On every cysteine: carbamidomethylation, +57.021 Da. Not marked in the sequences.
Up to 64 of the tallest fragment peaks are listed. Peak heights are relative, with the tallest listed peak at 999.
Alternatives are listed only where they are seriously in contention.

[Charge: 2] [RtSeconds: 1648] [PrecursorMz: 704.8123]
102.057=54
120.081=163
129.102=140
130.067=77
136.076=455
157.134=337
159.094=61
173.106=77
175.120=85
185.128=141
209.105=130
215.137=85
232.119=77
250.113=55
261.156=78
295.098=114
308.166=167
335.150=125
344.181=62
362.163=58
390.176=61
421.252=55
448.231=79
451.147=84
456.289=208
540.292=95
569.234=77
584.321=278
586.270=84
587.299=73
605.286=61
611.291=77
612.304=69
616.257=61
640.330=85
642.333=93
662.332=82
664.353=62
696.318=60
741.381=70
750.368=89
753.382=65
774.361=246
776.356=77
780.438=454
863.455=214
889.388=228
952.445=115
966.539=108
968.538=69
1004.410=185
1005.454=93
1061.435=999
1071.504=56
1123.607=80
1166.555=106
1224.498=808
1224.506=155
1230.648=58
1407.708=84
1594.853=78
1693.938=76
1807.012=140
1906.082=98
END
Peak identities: 175.120 is y1 +R, 335.150 is y2 +C, 448.231 is y3 +I, 611.291 is y4 +Y, 774.361 is y5 +Y, 889.388 is y6 +D, 1004.410 is y7 +D, 1061.435 is y8 +G, 1224.498 is y9 +Y, 185.128 is b2 +AL, 157.134 is a2, 451.147 is internal YGDD, 136.076 is immonium Y
Ranked matches:
#1 ALYGDDYYICR: confident, 99%
Chemical formula: C63H89N15O20S
Calculated mass: 1407.6129 Da
Mass error: -2.0 ppm
Intensity explained: 43%
Cleavages seen: 9 of 10
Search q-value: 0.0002
Protein: soluble epoxide hydrolase (E5676_scaffold209G001200, A0A5A7U167)
Location: 152-162
Organism: Cucumis melo
Observed mass: 1407.610 Da
Order not shown by the fragments: A1-L2

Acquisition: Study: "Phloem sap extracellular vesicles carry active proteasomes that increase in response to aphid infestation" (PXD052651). The analysed material came from Cucumis melo var. momordica. Conditions of this sample: material: phloem sap extracellular vesicles. The proteins had been digested by trypsin. Measurements were performed with TripleTOF 5600 as the instrument.